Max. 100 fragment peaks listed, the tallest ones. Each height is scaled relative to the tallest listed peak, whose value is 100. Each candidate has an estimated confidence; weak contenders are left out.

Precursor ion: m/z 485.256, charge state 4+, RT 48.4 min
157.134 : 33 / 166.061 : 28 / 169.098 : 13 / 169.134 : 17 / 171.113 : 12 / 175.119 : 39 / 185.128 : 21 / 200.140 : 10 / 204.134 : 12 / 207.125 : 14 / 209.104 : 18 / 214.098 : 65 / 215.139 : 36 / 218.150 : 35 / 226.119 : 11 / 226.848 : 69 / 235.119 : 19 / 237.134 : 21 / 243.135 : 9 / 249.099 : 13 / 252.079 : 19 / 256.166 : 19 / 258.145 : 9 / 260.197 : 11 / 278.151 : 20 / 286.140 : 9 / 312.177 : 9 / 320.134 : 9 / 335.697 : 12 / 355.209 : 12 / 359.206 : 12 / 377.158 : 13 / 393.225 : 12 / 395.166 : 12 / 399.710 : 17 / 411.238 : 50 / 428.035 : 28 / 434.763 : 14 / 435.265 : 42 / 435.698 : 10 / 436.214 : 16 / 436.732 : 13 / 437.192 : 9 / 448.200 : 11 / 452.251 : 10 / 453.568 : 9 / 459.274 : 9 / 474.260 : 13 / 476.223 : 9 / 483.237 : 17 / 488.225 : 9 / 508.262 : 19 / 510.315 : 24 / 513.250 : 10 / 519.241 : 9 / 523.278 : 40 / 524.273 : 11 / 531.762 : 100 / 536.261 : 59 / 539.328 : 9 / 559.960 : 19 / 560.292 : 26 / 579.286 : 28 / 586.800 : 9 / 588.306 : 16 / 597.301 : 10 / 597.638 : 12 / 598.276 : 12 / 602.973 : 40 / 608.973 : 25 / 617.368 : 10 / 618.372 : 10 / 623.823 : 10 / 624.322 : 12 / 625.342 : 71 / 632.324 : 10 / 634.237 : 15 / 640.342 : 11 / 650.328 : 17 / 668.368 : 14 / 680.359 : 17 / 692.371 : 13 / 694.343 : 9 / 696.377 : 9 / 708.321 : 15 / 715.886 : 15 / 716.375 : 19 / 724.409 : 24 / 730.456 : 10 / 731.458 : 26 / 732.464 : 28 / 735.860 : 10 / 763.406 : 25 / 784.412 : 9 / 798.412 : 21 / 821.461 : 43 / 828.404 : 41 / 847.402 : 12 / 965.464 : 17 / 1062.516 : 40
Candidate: LEQHAIAIPHC(cam)EAIHAK
Match confidence: 0.99
Modifications: carbamidomethylation on C11
Formula: C85H136N26O24S
Explained intensity: 30%
Cleavages seen: 15 of 16
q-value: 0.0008
From protein: PTS system galactitol-specific EIIA component (gatA, P69814)
Taxon: Escherichia coli
Neutral mass: 1936.995 Da
Marked peaks:
mz,ion
218.150,y2
355.209,y3
539.328,y5
668.368,y6
828.404,y7
965.464,y8
483.237,y8++
1062.516,y9
531.762,y9++
588.306,y10++
623.823,y11++
680.359,y12++
715.886,y13++
784.412,y14++
523.278,y14+++
608.973,y16+++
243.135,b2
579.286,b5
692.371,b6
763.406,b7
735.860,b13++
200.140,y2-H2O
215.139,a2
256.166,internal AIA
377.158,internal EQH-H2O
393.225,internal HAIA
395.166,internal EQH
624.322,y11++ isotope

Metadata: Source species: Escherichia coli. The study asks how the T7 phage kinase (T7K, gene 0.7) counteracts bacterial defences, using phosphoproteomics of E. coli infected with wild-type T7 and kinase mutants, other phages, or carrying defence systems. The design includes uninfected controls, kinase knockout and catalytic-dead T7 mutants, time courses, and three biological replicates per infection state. Experimental condition: material: cells. Digestion was done with trypsin. Precursor fragmentation: HCD.